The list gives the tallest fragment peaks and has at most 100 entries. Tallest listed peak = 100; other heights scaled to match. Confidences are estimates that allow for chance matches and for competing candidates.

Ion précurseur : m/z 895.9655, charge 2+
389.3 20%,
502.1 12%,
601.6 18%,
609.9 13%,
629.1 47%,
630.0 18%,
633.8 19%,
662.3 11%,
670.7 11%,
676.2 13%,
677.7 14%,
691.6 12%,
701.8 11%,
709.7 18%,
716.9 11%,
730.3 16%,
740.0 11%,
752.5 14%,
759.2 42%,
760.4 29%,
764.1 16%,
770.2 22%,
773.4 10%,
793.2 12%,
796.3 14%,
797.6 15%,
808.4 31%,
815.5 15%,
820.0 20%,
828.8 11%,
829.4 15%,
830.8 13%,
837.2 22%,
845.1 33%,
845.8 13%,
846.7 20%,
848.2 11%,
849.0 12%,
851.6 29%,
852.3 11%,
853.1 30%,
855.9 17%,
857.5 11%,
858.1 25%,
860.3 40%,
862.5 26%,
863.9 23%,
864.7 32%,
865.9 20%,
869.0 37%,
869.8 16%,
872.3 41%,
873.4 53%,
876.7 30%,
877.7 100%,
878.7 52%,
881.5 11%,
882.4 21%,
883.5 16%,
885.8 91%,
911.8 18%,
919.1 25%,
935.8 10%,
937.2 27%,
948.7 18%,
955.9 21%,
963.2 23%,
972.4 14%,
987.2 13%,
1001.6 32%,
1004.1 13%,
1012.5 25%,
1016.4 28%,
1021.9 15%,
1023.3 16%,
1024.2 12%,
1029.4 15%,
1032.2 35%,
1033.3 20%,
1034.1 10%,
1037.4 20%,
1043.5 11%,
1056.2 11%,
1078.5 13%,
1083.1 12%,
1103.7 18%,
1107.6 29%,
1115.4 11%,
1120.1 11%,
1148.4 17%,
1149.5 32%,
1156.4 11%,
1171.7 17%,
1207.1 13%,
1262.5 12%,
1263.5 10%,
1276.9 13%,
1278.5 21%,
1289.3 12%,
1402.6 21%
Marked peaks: y4+ (502.1), y7+ +SGL (759.2), y8+ +L (872.3), y9+ +E (1001.6), y10+ +F (1148.4), y11+ +N (1262.5), b8+ (919.1), b9+ +L (1032.2), b12+ +SGL (1289.3), b13+ +L (1402.6), b9+ iso1 (1033.3), y11+ iso1 (1263.5)
Best candidate: DGDIQNFELSGLLTLR [90%]
Formula: C78H127N21O27
Intensity explained: 13%
Bonds covered: 7 of 15
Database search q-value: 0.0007
Stretches of unproven order: D1-Q5, S10-L12, T14-R16

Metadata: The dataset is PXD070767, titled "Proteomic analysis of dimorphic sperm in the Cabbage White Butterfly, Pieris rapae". The sample derives from Pieris rapae rapae. The study characterizes the sperm proteome of the Cabbage White butterfly, comparing fertilizing eupyrene sperm with anucleate apyrene sperm. Sperm morphs were separated by panning from wild-caught adult males, pooled three males per biological replicate (six per morph), and analyzed label-free with technical replicates. The sample was digested using trypsin. Mass spectrometer: Orbitrap Fusion Lumos. Fragmentation method: CID. Low-resolution MS/MS; allow 0.5 m/z on fragment masses.